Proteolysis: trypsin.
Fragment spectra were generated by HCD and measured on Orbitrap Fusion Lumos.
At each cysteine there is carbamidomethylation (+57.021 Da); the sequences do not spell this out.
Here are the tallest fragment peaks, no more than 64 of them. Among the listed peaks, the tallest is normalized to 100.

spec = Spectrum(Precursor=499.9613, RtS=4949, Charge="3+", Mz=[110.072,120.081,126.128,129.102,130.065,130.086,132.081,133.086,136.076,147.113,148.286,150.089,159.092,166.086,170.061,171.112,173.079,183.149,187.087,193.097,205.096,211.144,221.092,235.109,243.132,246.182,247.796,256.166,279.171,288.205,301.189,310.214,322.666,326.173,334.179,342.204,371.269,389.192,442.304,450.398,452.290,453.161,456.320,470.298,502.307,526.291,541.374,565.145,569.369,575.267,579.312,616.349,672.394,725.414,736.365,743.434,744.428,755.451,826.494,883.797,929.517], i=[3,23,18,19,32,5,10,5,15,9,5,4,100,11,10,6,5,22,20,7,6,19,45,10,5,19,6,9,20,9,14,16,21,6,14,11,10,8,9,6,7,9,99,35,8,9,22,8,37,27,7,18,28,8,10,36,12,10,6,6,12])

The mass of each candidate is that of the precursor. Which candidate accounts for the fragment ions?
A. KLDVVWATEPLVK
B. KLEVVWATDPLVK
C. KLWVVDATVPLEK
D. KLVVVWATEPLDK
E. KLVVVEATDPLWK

Answer B: KLEVVWATDPLVK.

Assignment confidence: 99%
Matched peaks:
* 129.102 = y(1)-H2O
* 130.086 = y(1)-NH3
* 147.113 = y(1)
* 159.092 = Imm-W
* 183.149 = int PL-CO
* 211.144 = int PL
* 246.182 = y(2)
* 310.214 = int PLV
* 326.173 = int DPL
* 342.204 = int LEV
* 442.304 = a(4)
* 452.290 = b(4)-H2O
* 456.320 = y(4)
* 470.298 = b(4)
* 541.374 = a(5)
* 569.369 = b(5)
* 672.394 = y(6)
* 725.414 = y(7)-H2O
* 743.434 = y(7)
* 755.451 = b(6)
* 826.494 = b(7)
* 929.517 = y(8)